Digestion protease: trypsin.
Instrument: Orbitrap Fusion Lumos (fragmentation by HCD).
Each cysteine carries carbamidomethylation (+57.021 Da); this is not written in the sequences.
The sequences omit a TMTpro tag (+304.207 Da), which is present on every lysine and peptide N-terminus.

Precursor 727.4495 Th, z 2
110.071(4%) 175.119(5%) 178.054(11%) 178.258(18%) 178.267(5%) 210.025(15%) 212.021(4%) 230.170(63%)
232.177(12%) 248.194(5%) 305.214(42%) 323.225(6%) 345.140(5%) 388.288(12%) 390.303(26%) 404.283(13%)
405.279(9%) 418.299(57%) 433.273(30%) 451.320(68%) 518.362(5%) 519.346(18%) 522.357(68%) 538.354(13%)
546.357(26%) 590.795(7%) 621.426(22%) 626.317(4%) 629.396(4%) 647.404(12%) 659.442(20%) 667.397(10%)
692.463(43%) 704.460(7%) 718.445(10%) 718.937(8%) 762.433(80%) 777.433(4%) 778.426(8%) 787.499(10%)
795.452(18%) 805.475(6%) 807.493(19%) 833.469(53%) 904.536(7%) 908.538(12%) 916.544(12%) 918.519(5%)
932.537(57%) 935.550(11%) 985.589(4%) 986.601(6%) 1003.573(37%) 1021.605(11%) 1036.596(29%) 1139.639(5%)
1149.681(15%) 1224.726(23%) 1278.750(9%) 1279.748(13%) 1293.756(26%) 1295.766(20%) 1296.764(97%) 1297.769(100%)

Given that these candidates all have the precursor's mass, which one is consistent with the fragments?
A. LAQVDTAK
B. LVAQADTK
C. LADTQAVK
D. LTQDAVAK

Option D, LTQDAVAK. Totals of matched b and y ions: 6 for A, 6 for B, 6 for C and 14 for D.

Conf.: almost certain, 99%
Interpreted peaks: y1 +K at 451.32; y2 +A at 522.36; y3 +V at 621.43; y4 +A at 692.46; y5 +D at 807.49; y6 +Q at 935.55; y7 +T at 1036.60; b1 +L at 418.30; b2 +T at 519.35; b3 +Q at 647.40; b4 +D at 762.43; b5 +A at 833.47; b6 +V at 932.54; b7 +A at 1003.57; y6-NH3 at 918.52; b3-H2O at 629.40; a1 at 390.30; a5 at 805.48; prec-H2O²⁺ at 718.45; prec-NH3²⁺ at 718.94; int. TQD at 345.14; tag ion at 305.21